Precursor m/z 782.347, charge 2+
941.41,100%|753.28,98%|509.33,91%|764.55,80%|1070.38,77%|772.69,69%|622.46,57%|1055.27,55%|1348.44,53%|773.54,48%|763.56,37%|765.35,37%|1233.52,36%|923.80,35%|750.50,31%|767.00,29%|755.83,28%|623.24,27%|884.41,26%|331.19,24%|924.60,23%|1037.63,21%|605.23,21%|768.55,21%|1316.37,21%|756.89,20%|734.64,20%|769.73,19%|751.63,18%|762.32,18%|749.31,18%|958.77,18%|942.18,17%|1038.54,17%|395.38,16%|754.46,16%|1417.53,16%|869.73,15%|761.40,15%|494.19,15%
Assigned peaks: 331.19 b(3), 395.38 y(3), 494.19 b(4), 509.33 y(4), 605.23 b(5)-H2O or y(5)-NH3, 622.46 y(5), 753.28 y(6), 754.46 y(6) iso1, 884.41 y(7), 941.41 y(8), 1055.27 b(9), 1070.38 y(9), 1233.52 y(10), 1316.37 b(11), 1348.44 y(11), 1417.53 b(12)
Plausible peptides: {"TNDYEGMMINFTK": "almost certain"}
Calculated mass: 1562.6745 Da
Cleavages seen: 11 of 12
Observed mass: 1562.679 Da

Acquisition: Organisms in this study: Bathymodiolus thermophilus and Bathymodiolus azoricus. Sample details: material: gill tissue. The protease here was trypsin. Fragment masses are of low resolution, good to about 0.5 m/z.